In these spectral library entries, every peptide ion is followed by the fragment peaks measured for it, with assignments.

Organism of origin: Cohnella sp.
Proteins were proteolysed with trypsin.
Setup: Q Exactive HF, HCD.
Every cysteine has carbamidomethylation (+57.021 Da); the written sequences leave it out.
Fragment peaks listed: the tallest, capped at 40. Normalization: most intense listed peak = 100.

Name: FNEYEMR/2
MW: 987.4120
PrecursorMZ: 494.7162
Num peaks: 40
110.072 25
120.081 91 imm(F)
129.103 26
133.086 20
136.076 100 imm(Y)
147.113 17
165.055 25
173.129 13
175.120 24 y1
178.054 29
182.082 62
210.026 19
216.098 9
217.098 14
251.103 17
259.108 9
262.119 17 b2
277.119 17
279.098 30
296.025 9
297.029 9
297.109 34
303.513 10
306.160 19 y2
327.202 9
329.182 11
430.242 15
435.202 16 y3
485.293 11
501.314 19
529.311 55
569.269 10
598.264 21 y4
661.369 25
664.378 22
683.313 11
692.375 31
727.309 25 y5
807.402 60
841.349 21 y6
Confidence in the match: high, 99%